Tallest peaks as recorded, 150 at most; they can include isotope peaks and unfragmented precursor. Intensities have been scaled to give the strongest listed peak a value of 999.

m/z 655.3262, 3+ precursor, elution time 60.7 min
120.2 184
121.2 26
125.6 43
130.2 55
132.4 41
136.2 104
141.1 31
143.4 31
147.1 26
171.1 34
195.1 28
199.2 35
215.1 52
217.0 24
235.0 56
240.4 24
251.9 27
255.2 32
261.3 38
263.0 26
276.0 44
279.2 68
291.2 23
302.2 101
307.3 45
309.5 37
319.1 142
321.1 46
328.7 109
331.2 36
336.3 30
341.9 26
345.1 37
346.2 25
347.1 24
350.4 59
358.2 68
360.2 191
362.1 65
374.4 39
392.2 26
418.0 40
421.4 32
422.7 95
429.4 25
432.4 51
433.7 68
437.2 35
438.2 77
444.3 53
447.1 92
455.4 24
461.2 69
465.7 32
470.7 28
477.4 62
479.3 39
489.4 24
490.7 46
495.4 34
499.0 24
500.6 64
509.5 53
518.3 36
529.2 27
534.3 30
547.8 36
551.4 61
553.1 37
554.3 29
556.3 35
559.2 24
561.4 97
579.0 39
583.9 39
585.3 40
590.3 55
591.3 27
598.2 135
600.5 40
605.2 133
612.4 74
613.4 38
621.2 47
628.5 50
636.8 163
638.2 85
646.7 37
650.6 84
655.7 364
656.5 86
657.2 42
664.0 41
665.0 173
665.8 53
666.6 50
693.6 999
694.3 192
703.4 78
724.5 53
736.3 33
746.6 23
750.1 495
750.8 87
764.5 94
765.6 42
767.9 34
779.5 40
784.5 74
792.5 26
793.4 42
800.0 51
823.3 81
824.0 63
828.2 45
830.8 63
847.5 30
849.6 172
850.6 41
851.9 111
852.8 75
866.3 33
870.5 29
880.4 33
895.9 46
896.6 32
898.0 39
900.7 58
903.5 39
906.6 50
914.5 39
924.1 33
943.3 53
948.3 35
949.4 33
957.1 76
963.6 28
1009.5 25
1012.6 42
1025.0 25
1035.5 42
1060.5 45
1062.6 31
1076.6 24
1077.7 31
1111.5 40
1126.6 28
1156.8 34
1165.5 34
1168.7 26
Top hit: GGFGFLGGPGETQIEADRR
Certainty: 99%
Other possibilities: none close
Elemental formula: C85H130N26O28; Bonds covered: 4 of 18; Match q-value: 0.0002; Species: Methylorubrum extorquens
Matched peaks:
- Imm-F, 120.2
- b7 2+ or b4, 319.1
- b6-H2O, 561.4
- y11 2+ or y18 3+, 636.8
- y12 2+, 665.0
- b8 or y13 2+, 693.6
- y14 2+, 750.1
- y16 2+, 851.9
- b12, 1077.7

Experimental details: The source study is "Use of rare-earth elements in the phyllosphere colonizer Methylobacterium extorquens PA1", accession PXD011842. Organism of origin: Methylorubrum extorquens PA1. Sample conditions: strain: PA1; material: bacterial cells; setting: in planta (Arabidopsis thaliana phyllosphere). Digested with trypsin. Spectra were acquired by HCD fragmentation; the instrument was Orbitrap Fusion. The fragment scans are low resolution (about ±0.5 m/z).